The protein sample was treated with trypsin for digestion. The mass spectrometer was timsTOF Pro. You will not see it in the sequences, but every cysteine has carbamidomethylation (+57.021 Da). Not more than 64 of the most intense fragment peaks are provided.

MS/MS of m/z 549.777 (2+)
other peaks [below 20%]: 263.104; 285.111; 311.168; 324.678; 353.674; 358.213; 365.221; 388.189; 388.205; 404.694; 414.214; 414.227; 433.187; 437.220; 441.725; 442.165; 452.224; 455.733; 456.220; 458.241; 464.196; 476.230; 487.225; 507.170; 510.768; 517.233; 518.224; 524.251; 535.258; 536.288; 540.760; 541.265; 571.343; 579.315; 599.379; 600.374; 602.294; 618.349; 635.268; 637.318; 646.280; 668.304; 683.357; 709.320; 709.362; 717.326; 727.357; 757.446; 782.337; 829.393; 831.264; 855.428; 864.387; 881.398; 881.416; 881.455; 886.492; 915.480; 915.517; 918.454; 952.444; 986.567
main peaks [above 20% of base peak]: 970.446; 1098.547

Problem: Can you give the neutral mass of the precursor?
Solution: Multiplying (m/z − 1.00728) by 2 gives a neutral mass of 1097.539 Da.

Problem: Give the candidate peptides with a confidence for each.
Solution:
1) KDFEDVFAK	99%

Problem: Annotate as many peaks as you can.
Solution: 365.221 = y3, 507.170 = int. DFED, 541.265 = parent-NH3++, 579.315 = y5, 635.268 = b5, 855.428 = y7, 864.387 = b7-NH3, 881.398 = b7, 952.444 = b8, 970.446 = y8, 1098.547 = parent